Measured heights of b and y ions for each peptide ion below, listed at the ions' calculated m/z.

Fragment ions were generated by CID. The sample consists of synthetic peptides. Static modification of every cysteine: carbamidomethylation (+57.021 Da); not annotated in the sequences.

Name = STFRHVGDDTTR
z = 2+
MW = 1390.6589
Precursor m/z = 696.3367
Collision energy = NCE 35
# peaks
276.167=0.02 = y2; 377.214=0.46 = y3; 450.712=0.03 = y8^2+; 492.241=0.77 = y4; 508.233=0.02 = b9^2+
528.763=0.02 = y9^2+; 558.757=0.01 = b10^2+; 602.297=0.02 = y10^2+; 607.268=0.03 = y5; 609.281=0.02 = b11^2+
629.315=0.04 = b5; 652.821=0.02 = y11^2+; 664.290=0.17 = y6; 728.384=0.05 = b6; 763.358=0.07 = y7
785.405=0.03 = b7; 900.417=1.00 = y8; 1015.459=0.59 = b9; 1116.507=0.02 = b10; 1217.555=0.03 = b11
$$$$

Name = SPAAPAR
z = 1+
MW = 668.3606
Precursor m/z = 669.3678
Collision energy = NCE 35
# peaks
256.129=0.31 = b3; 327.166=0.54 = b4; 343.209=0.54 = y3; 414.246=0.75 = y4; 424.219=0.12 = b5
485.283=1.00 = y5; 495.256=0.27 = b6; 582.336=0.19 = y6
$$$$

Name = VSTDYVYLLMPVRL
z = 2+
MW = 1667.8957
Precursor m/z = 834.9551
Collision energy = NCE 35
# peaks
288.203=0.03 = y2; 484.324=0.99 = y4; 566.246=0.03 = b5; 615.365=1.00 = y5; 665.314=0.07 = b6
728.449=0.21 = y6; 741.905=0.03 = y12^2+; 769.408=0.19 = b13^2+; 841.533=0.08 = y7; 941.461=0.12 = b8
1004.596=0.17 = y8; 1054.546=0.51 = b9; 1103.665=0.06 = y9; 1185.586=0.53 = b10; 1266.728=0.02 = y10
1381.755=0.04 = y11
$$$$

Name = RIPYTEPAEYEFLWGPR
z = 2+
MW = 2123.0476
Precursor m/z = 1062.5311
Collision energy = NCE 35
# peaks
329.193=0.01 = y3; 515.273=0.04 = y4; 530.309=0.02 = b4; 610.801=0.01 = b10^2+; 628.357=0.03 = y5
631.356=0.04 = b5; 675.322=0.01 = b11^2+; 760.399=0.39 = b6; 775.425=0.35 = y6; 805.398=0.02 = b13^2+
857.452=0.01 = b7; 898.438=0.03 = b14^2+; 904.468=0.03 = y7; 926.949=0.03 = b15^2+; 927.938=0.03 = y15^2+
928.489=0.11 = b8; 975.475=0.02 = b16^2+; 984.481=0.02 = y16^2+; 1067.531=0.19 = y8; 1196.573=0.04 = y9
1220.595=0.05 = b10; 1267.611=0.03 = y10; 1349.637=0.30 = b11; 1364.663=1.00 = y11; 1493.706=0.08 = y12
1496.706=0.08 = b12; 1594.754=0.08 = y13; 1609.790=0.17 = b13; 1757.817=0.02 = y14; 1795.869=0.15 = b14
1852.891=0.07 = b15; 1854.870=0.41 = y15; 1949.943=0.02 = b16; 1967.954=0.12 = y16
$$$$

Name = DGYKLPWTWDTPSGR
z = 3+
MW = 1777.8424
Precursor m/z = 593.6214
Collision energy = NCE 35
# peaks
208.616=0.03 = y4^2+; 259.140=0.03 = y5^2+; 319.172=0.03 = y3; 336.119=0.04 = b3; 409.693=0.25 = y7^2+
416.225=0.55 = y4; 430.719=0.06 = b7^2+; 460.217=0.12 = y8^2+; 464.214=0.06 = b4; 481.243=0.24 = b8^2+
517.273=0.36 = y5; 553.257=0.03 = y9^2+; 574.282=0.21 = b9^2+; 577.298=0.18 = b5; 601.783=0.04 = y10^2+
632.300=1.00 = y6; 658.325=0.06 = y11^2+; 674.351=0.12 = b6; 682.320=0.72 = b11^2+; 722.373=0.13 = y12^2+
730.846=0.01 = b12^2+; 802.873=0.01 = b14^2+; 803.904=0.15 = y13^2+; 818.379=0.18 = y7; 832.415=0.03 = y14^2+
860.430=0.21 = b7; 919.427=0.03 = y8; 961.478=0.45 = b8; 1147.557=0.03 = b9
$$$$

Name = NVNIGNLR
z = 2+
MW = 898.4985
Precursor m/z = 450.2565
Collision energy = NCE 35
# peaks
175.119=0.11 = y1; 214.119=0.27 = b2; 288.203=0.03 = y2; 328.162=0.08 = b3; 343.701=0.02 = y6^2+
393.235=0.05 = y7^2+; 402.246=0.06 = y3; 441.246=1.00 = b4; 459.267=0.36 = y4; 498.267=0.02 = b5
572.352=0.12 = y5; 612.310=0.02 = b6; 686.394=0.81 = y6; 725.394=0.05 = b7
$$$$